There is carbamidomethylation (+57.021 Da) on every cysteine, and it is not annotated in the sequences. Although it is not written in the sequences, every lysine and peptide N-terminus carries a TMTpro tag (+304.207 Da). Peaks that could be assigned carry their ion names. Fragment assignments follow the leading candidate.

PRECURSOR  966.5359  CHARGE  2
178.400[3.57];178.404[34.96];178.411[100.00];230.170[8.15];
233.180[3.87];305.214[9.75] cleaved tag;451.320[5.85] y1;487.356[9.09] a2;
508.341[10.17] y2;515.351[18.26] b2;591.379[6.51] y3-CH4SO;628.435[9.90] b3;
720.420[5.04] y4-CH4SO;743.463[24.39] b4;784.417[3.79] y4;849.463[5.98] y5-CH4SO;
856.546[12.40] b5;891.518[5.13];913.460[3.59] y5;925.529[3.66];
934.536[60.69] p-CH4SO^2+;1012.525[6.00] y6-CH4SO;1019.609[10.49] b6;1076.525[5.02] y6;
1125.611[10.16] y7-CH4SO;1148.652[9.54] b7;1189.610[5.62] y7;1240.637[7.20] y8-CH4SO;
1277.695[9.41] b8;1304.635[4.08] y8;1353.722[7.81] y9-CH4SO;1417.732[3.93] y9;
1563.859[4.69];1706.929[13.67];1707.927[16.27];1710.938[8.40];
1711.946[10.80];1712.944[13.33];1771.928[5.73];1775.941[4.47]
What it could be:
1) PIIDLYEEM(+15.99)GK [0.99]
Modifications: oxidation on M9 | Chemical formula: C75[13C]14H144N14[15N]4O26S | Calculated monoisotopic mass: 1931.0571 Da | Precursor mass error: +0.1 ppm | Intensity explained: 53% | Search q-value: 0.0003 | From protein: UMP-CMP kinase (CMPK1, P30085) | Residues: 161-171 | Protein's organism: Homo sapiens | Order taken from the database: P1-I2

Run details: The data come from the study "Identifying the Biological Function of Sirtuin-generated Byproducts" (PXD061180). Organism of origin: Homo sapiens. Recorded for this sample: strain: HCT116; material: cell lysate; extract: soluble fraction after 48-58 °C heat gradient; multiplexed treatments: water control, O-acetyl-ADP-ribose, ADP-ribose, nicotinamide, NAD, AMP (1 mM each). Enzymatic digestion was performed using trypsin. Fragmentation by HCD; spectra measured on Orbitrap Fusion Lumos.